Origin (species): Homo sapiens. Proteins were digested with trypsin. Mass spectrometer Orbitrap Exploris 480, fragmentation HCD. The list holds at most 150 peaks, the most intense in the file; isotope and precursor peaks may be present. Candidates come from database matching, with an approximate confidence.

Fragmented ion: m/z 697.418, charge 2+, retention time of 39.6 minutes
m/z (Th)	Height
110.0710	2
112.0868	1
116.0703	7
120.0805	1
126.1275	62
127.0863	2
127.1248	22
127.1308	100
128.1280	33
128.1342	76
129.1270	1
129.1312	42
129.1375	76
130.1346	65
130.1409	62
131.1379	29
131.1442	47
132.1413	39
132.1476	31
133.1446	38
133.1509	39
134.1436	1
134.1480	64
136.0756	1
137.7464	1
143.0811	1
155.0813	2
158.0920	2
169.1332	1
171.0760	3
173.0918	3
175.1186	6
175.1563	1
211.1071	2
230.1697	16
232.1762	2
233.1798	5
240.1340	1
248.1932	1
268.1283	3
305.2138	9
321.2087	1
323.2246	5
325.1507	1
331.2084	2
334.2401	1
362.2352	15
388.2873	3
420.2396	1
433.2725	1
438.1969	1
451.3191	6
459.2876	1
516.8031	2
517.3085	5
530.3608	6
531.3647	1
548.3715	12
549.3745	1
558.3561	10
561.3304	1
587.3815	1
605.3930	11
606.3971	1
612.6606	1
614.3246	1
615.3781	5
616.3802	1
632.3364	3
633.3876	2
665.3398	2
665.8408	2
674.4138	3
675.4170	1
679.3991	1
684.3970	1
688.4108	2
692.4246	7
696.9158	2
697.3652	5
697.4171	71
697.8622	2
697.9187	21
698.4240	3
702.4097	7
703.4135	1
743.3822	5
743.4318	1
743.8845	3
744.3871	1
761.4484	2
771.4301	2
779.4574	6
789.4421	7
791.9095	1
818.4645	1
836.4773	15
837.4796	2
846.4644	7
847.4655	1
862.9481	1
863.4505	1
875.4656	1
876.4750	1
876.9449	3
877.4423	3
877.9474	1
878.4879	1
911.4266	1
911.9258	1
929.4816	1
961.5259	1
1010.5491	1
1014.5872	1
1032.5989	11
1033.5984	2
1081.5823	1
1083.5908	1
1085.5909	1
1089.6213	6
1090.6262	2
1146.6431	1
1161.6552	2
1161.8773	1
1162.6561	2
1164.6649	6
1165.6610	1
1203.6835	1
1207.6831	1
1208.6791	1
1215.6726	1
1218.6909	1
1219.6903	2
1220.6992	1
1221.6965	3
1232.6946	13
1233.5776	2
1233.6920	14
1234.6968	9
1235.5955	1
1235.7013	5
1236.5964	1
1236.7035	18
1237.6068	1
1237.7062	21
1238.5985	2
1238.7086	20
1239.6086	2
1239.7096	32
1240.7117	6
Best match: (tmtpro)-GPVGSSGPK(tmtpro) (confidence 99%)
Modified residues: a TMTpro tag on the N-terminus and a TMTpro tag on K9
Matched intensity: 77%
Bond coverage: 8 of 8
Source protein: Collagen alpha-2(V) chain (COL5A2, P05997)
Precursor neutral mass: 1392.821 Da
Residues whose order the peaks leave open: none
Peaks accounted for:
reporter ion: 126.1275
reporter ion: 127.1248
reporter ion: 127.1308
reporter ion: 128.1280
reporter ion: 128.1342
reporter ion: 129.1270
reporter ion: 129.1312
reporter ion: 129.1375
reporter ion: 130.1346
reporter ion: 130.1409
reporter ion: 131.1379
reporter ion: 131.1442
reporter ion: 132.1413
reporter ion: 132.1476
reporter ion: 133.1446
reporter ion: 133.1509
reporter ion: 134.1436
reporter ion: 134.1480
intact tag: 305.2138
a1: 334.2401
b1: 362.2352
y1: 451.3191
b2: 459.2876
y8^2: 516.8031
a3: 530.3608
a3 iso1: 531.3647
y2: 548.3715
y2 iso1: 549.3745
b3: 558.3561
y3-18: 587.3815
y3: 605.3930
y3 iso1: 606.3971
b4: 615.3781
b4 iso1: 616.3802
y4-18: 674.4138
y4-18 iso1: 675.4170
b5-18: 684.3970
prec-18^2: 688.4108
y4: 692.4246
prec^2: 697.4171
prec^2 iso1: 697.9187
prec^2 iso2: 698.4240
b5: 702.4097
b5 iso1: 703.4135
y5-18: 761.4484
b6-18: 771.4301
y5: 779.4574
b6: 789.4421
y6-18: 818.4645
y6: 836.4773
y6 iso1: 837.4796
b7: 846.4644
b7 iso1: 847.4655
y8-18: 1014.5872
y8: 1032.5989
y8 iso1: 1033.5984